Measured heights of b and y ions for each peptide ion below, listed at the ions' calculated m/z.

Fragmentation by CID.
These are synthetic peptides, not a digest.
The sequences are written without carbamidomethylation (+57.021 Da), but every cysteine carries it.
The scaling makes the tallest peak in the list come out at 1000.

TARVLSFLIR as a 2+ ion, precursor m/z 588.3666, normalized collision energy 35
173.092 [24] "b2"
175.119 [214] "y1"
271.176 [143] "b5^2+"
288.203 [95] "y2"
329.193 [214] "b3"
374.739 [71] "y6^2+"
388.227 [48] "b7^2+"
401.287 [119] "y3"
428.262 [48] "b4"
444.769 [71] "b8^2+"
501.311 [48] "b9^2+"
502.324 [190] "y8^2+"
537.843 [143] "y9^2+"
541.346 [119] "b5"
548.355 [381] "y4"
628.378 [95] "b6"
635.388 [548] "y5"
748.472 [762] "y6"
775.446 [357] "b7"
847.540 [929] "y7"
888.530 [881] "b8"
1001.614 [1000] "b9"
1003.641 [48] "y8"

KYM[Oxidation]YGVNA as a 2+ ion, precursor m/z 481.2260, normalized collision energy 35
204.098 [340] "y2"
292.166 [20] "b2"
303.166 [10] "y3"
330.147 [30] "b5^2+"
360.188 [50] "y4"
379.681 [210] "b6^2+"
436.702 [390] "b7^2+"
439.201 [210] "b3"
523.251 [160] "y5"
602.264 [90] "b4"
659.286 [70] "b5"
670.286 [10] "y6"
758.354 [1000] "b6"
872.397 [130] "b7"

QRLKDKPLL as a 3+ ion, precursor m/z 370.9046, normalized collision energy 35
132.102 [289] "y1"
245.186 [44] "y2"
263.677 [44] "b4^2+"
285.167 [44] "b2"
321.190 [978] "b5^2+"
342.239 [89] "y3"
357.231 [44] "y6^2+"
385.238 [67] "b6^2+"
398.251 [44] "b3"
413.773 [67] "y7^2+"
433.764 [67] "b7^2+"
470.334 [89] "y4"
490.306 [1000] "b8^2+"
526.346 [22] "b4"
585.361 [178] "y5"
641.373 [44] "b5"

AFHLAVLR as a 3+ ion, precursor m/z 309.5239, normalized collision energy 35
144.605 [20] "y2^2+"
175.119 [100] "y1"
194.139 [160] "y3^2+"
219.113 [50] "b2"
229.658 [30] "y4^2+"
235.132 [30] "b4^2+"
270.650 [350] "b5^2+"
286.200 [80] "y5^2+"
288.203 [710] "y2"
320.184 [70] "b6^2+"
354.729 [330] "y6^2+"
356.172 [80] "b3"
376.726 [20] "b7^2+"
387.271 [540] "y3"
428.264 [1000] "y7^2+"
458.309 [70] "y4"
469.256 [60] "b4"
540.293 [210] "b5"
571.393 [20] "y5"

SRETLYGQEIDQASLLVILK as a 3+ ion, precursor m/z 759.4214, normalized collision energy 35
244.140 [182] "b2"
260.197 [182] "y2"
293.220 [121] "y5^2+"
294.161 [30] "b5^2+"
349.762 [30] "y6^2+"
373.281 [394] "y3"
428.797 [30] "y8^2+"
468.233 [151] "b8^2+"
472.349 [545] "y4"
474.231 [91] "b4"
492.826 [30] "y9^2+"
532.754 [515] "b9^2+"
550.340 [91] "y10^2+"
585.433 [424] "y5"
587.315 [303] "b5"
589.296 [545] "b10^2+"
606.882 [121] "y11^2+"
646.810 [485] "b11^2+"
671.403 [212] "y12^2+"
698.517 [394] "y6"
710.839 [515] "b12^2+"
735.432 [485] "y13^2+"
746.357 [849] "b13^2+"
750.378 [788] "b6"
763.943 [30] "y14^2+"
785.549 [1000] "y7"
789.873 [182] "b14^2+"
807.400 [121] "b7"
845.475 [242] "y15^2+"
846.415 [364] "b15^2+"
856.587 [515] "y8"
902.957 [636] "b16^2+"
935.458 [303] "b8"
952.541 [758] "y17^2+"
984.645 [333] "y9"
1009.034 [545] "b18^2+"
1017.062 [242] "y18^2+"
1064.501 [303] "b9"
1065.576 [576] "b19^2+"
1099.672 [758] "y10"
1177.585 [182] "b10"
1212.756 [151] "y11"
1292.612 [61] "b11"
1341.799 [30] "y12"

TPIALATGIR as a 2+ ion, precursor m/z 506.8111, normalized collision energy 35
175.119 [70] "y1"
199.108 [130] "b2"
259.158 [10] "y5^2+"
288.203 [60] "y2"
312.192 [300] "b3"
315.700 [40] "y6^2+"
345.224 [240] "y3"
351.219 [40] "y7^2+"
383.229 [390] "b4"
407.761 [230] "y8^2+"
446.272 [450] "y4"
456.287 [600] "y9^2+"
496.313 [390] "b5"
517.309 [790] "y5"
567.350 [160] "b6"
630.393 [940] "y6"
668.398 [110] "b7"
701.430 [1000] "y7"
725.419 [30] "b8"
814.515 [350] "y8"
838.503 [40] "b9"
911.567 [20] "y9"